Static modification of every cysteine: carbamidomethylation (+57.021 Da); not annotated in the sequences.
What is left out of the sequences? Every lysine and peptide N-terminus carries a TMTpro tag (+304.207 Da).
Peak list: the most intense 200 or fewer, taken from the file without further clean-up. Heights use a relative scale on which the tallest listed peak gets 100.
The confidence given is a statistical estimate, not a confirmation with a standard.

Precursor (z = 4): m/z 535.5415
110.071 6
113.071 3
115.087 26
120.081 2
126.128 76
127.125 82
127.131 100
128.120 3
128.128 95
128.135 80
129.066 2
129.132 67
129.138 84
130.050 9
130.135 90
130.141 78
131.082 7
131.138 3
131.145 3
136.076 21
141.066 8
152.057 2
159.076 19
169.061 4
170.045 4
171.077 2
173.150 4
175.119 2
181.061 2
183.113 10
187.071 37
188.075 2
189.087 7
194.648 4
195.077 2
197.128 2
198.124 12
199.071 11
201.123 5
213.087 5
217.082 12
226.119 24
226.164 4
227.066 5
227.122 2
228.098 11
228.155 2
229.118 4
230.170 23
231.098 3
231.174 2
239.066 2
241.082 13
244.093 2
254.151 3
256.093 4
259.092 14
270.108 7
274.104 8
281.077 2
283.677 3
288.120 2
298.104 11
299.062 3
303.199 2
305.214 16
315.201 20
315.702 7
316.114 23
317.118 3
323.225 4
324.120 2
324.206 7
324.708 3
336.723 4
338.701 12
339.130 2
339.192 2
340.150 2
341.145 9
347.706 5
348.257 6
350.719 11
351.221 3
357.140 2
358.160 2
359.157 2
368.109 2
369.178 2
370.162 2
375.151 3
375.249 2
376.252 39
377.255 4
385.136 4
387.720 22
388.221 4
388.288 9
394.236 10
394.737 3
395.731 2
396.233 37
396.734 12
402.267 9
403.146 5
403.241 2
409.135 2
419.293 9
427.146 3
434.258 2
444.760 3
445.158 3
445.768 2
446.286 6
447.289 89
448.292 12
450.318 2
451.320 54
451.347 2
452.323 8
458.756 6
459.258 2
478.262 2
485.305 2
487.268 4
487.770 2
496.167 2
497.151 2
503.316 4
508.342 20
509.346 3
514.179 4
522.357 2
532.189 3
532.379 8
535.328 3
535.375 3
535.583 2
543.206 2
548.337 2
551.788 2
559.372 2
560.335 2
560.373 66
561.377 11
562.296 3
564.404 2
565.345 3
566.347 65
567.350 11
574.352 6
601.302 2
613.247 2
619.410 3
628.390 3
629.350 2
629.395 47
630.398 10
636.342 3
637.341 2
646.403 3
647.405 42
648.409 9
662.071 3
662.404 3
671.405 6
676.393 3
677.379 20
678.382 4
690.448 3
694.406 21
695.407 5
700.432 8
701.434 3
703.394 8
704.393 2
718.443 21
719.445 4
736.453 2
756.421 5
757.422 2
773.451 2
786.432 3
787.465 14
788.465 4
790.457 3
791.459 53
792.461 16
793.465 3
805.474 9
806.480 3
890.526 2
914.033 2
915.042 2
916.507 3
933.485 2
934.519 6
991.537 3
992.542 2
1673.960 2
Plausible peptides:
1. AALSASEGEEVPQDK: almost certain, 99%
Modified residues: only the fixed ones
Monoisotopic mass: 2138.1352 Da
Intensity explained: 81%
Organism: Homo sapiens
Precursor neutral mass: 2138.137 Da
Fragment annotation:
451.32 y1
226.16 y1^2
566.35 y2
283.68 y2^2
694.41 y3
347.71 y3^2
791.46 y4
396.23 y4^2
890.53 y5
376.25 b1
447.29 b2
560.37 b3
647.41 b4
718.44 b5
805.47 b6
934.52 b7
991.54 b8
548.34 y2-18
676.39 y3-18
677.38 y3-17
338.70 y3-18^2
339.19 y3-17^2
773.45 y4-18
387.72 y4-17^2
629.40 b4-18
700.43 b5-18
787.47 b6-18
916.51 b7-18
348.26 a1
419.29 a2
532.38 a3
619.41 a4
690.45 a5
131.08 int(SA-28)
141.07 int(SA-18)
159.08 int(SA)
169.06 int(EG-18)
183.11 int(LS-18)
187.07 int(EG)
189.09 int(SE-28)
197.13 int(VP)
198.12 int(PQ-28)
199.07 int(SE-18)
201.12 int(LS)
217.08 int(SE)
226.12 int(PQ)
229.12 int(EV)
231.10 int(EE-28)
241.08 int(EE-18)
244.09 int(QD)
256.09 int(SEG-18)
259.09 int(EE)
270.11 int(ASE-18)
274.10 int(SEG)
288.12 int(ASE)
298.10 int(EGE-18)
316.11 int(EGE)
340.15 int(EEV-18)
341.15 int(PQD)
358.16 int(EEV)
375.15 int(SASE)
403.15 int(SEGE)
445.16 int(EGEE)
305.21 whole tag
126.13 reporter
127.13 reporter
127.13 reporter
128.13 reporter
128.14 reporter
129.13 reporter
129.14 reporter
130.14 reporter
130.14 reporter
131.14 reporter
131.15 reporter
188.08 int(EG) iso1
227.12 int(PQ) iso1
317.12 int(EGE) iso1
377.26 b1 iso1
388.22 y4-17^2 iso1
396.73 y4^2 iso1
448.29 b2 iso1
452.32 y1 iso1
561.38 b3 iso1
567.35 y2 iso1
630.40 b4-18 iso1
648.41 b4 iso1
678.38 y3-17 iso1
695.41 y3 iso1
701.43 b5-18 iso1
719.45 b5 iso1
788.47 b6-18 iso1
792.46 y4 iso1
793.47 y4 iso2
806.48 b6 iso1
992.54 b8 iso1

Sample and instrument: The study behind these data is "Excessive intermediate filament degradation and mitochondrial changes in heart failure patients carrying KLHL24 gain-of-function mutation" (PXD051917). Organism: Homo sapiens. Peptides were produced with trypsin as the protease. Instrument used: Orbitrap Exploris 480. Fragmentation used: HCD.